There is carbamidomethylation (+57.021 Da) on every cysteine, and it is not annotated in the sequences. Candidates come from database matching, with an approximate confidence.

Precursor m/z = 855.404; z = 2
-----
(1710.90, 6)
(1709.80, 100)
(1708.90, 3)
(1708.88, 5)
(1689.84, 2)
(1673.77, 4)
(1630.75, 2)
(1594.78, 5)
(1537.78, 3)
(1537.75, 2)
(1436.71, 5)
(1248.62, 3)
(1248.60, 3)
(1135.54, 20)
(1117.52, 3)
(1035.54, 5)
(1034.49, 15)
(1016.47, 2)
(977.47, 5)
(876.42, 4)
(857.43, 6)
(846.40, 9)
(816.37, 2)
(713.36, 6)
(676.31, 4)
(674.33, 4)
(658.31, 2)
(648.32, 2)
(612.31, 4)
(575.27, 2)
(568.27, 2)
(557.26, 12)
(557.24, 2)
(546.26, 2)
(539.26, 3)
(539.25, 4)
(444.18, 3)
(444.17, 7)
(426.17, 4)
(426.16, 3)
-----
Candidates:
#1 N(deam)GTSTITGTYTDVNHK [very strong, 99%]
Modified residues: deamidation on N1
Theoretical neutral mass: 1708.7904 Da
Share of listed intensity explained: 77%
Backbone bonds with an ion: 10 of 15
Peak assignments: 444.17 = b5-H2O+, 557.26 = b6-H2O+, 568.27 = y10++, 575.27 = b6+, 612.31 = y5+, 648.32 = a7+, 658.31 = b7-H2O+, 676.31 = b7+, 713.36 = y6+, 816.37 = b9-H2O+, 846.40 = prec-H2O++, 876.42 = y7+, 977.47 = y8+, 1016.47 = y9-H2O+, 1034.49 = y9+, 1117.52 = y10-H2O+, 1135.54 = y10+, 1248.62 = y11+, 1436.71 = y13+, 1537.75 = y14+, 1594.78 = y15+, 1709.80 = prec+

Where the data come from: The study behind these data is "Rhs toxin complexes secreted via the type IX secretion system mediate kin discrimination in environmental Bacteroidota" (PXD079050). The sample derives from Chryseobacterium nematophagum. Sample conditions: material: culture supernatant (secreted proteins); genotype: wild type; time: overnight culture; extract: TCA precipitation. Proteolysis was carried out with trypsin. Instrument used: timsTOF HT.